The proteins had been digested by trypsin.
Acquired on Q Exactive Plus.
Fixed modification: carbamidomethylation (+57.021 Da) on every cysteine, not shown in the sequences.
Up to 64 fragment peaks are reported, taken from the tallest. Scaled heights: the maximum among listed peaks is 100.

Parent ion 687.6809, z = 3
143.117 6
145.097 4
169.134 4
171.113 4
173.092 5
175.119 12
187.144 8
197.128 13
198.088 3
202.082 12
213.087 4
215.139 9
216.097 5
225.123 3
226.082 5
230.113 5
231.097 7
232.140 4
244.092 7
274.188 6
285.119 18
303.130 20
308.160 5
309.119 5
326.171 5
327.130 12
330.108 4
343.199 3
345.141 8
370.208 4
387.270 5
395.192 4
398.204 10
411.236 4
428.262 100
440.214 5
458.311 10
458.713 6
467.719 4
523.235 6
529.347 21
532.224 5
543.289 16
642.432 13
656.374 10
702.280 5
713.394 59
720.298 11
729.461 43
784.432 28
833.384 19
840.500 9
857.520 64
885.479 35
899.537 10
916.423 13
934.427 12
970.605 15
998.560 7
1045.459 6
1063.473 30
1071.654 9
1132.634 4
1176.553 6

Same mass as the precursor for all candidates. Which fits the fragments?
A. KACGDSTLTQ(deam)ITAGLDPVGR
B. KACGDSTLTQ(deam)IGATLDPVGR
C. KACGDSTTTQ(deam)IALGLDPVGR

A
Matching b and y ions: 16 for A, 14 for B and 8 for C.

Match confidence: 0.99
Marked peaks: 143.117 [internal-GL-CO], 145.097 [internal-TA-CO], 169.134 [internal-PV-CO], 171.113 [internal-GL], 173.092 [internal-TA], 175.119 [y1], 187.144 [internal-TL-CO], 197.128 [internal-PV], 213.087 [internal-DP], 215.139 [internal-TL], 230.113 [internal-TAG], 231.097 [internal-TQ(deam)], 232.140 [y2], 326.171 [internal-LDP], 343.199 [internal-ITAG], 411.236 [y4-NH3], 428.262 [y4], 458.713 [b9-H2O^2], 467.719 [b9^2], 523.235 [b10-H2O^2], 532.224 [b5], 543.289 [y5], 656.374 [y6], 713.394 [y7], 720.298 [b7], 784.432 [y8], 833.384 [b8], 885.479 [y9], 916.423 [b9-H2O], 934.427 [b9], 998.560 [y10], 1045.459 [b10-H2O], 1063.473 [b10], 1176.553 [b11]